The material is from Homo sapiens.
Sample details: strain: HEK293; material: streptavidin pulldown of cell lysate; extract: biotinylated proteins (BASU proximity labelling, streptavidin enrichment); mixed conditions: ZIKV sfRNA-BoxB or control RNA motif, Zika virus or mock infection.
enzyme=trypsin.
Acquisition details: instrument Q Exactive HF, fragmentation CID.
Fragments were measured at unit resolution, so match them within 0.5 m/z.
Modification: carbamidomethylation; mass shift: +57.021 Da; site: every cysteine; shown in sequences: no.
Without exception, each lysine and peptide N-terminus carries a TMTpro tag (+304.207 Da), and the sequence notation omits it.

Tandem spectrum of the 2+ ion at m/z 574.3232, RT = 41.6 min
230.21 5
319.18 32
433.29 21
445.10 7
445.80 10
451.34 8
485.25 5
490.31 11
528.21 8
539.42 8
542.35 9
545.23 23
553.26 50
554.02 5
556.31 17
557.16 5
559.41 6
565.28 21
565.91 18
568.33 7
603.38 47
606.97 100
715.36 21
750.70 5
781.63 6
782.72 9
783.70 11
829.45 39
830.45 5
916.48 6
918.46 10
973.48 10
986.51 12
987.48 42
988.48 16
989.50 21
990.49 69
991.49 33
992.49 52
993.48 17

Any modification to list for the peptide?
No, none.

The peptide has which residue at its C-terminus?
Arginine (R)

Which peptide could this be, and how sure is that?
* QGLPESGR (near certain)

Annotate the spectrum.
319.18 (y3) | 545.23 (y5) | 715.36 (y7) | 433.29 (b1) | 490.31 (b2) | 603.38 (b3) | 829.45 (b5) | 916.48 (b6) | 973.48 (b7) | 528.21 (y5-NH3) | 565.28 (p-H2O++) | 830.45 (b5 iso1)